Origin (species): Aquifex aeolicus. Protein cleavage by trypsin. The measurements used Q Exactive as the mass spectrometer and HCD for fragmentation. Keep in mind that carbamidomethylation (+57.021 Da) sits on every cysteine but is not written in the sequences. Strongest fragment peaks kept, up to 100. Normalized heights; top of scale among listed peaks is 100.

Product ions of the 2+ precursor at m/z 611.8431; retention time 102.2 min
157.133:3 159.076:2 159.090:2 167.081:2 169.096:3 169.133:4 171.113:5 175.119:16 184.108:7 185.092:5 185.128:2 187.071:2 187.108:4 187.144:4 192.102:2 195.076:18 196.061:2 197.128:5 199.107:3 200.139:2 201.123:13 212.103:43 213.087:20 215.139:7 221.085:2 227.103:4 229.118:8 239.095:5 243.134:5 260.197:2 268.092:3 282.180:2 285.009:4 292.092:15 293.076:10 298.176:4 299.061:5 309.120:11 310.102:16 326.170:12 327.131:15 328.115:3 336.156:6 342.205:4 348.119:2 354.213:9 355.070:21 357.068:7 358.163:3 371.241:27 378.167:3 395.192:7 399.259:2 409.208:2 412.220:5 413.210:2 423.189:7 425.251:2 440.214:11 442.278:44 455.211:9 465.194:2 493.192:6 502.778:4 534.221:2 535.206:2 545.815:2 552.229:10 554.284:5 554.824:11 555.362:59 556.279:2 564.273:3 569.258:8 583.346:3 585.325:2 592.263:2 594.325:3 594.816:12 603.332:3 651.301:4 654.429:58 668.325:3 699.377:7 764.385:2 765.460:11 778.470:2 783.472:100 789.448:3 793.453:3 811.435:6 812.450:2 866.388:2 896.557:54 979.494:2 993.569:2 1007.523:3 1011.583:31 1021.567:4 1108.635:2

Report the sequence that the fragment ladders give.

The precursor, m/z 611.8431 with charge state 2+, has neutral mass 1221.672 Da.

y series, read from the C-terminus, beginning at water plus a proton (19.018):
y1 175.119: +156.101 = R
y3 371.241: +196.122 = perhaps P + V (order unknown)
y4 442.278: +71.037 = A
y5 555.362: +113.084 = L/I
y6 654.429: +99.067 = V
y7 783.472: +129.043 = E
y8 896.557: +113.085 = L/I
y9 1011.583: +115.026 = D
y10 1108.635: +97.052 = P
Beyond the last y ion, up to the whole peptide (MH+): 114.04 = N

Reading the b ions from the N-terminus, with a proton (1.007) as the start:
b2 212.103: +211.096 = perhaps N + P (order unknown)
b3 327.131: +115.028 = D
b4 440.214: +113.083 = L/I
b5 569.258: +129.044 = E
b6 668.325: +99.067 = V

Sequence with mass gaps: NPDLEVLA[196.122 Da]R. Each L may be isoleucine.

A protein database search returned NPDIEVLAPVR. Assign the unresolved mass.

PV accounts for the 196.122 gap (calc. 196.121).
Total: 1221.672 Da calculated, 1221.672 Da from the precursor.

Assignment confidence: 99%
Ion assignments: 157.133 [int LA-CO]; 169.096 [int AP]; 169.133 [int PV-CO]; 175.119 [y1]; 184.108 [a2]; 185.092 [int PD-CO]; 185.128 [int LA]; 195.076 [b2-NH3]; 197.128 [int PV]; 201.123 [int DI-CO]; 212.103 [b2]; 213.087 [int PD]; 215.139 [int IE-CO]; 229.118 [int DI]; 243.134 [int IE]; 282.180 [int LAP]; 309.120 [b3-H2O]; 310.102 [b3-NH3]; 326.170 [int PDI]; 327.131 [b3]; 342.205 [int IEV]; 354.213 [y3-NH3]; 358.163 [int DIE]; 371.241 [y3]; 412.220 [a4]; 423.189 [b4-NH3]; 425.251 [y4-NH3]; 440.214 [b4]; 442.278 [y4]; 455.211 [int PDIE]; 545.815 [y10-H2O^2]; 552.229 [b5-NH3]; 554.284 [int PDIEV]; 554.824 [y10^2]; 555.362 [y5]; 569.258 [b5]; 603.332 [precursor-NH3^2]; 651.301 [b6-NH3]; 654.429 [y6]; 668.325 [b6]; 764.385 [b7-NH3]; 765.460 [y7-H2O]; 783.472 [y7]; 896.557 [y8]; 993.569 [y9-H2O]; 1011.583 [y9]; 1108.635 [y10]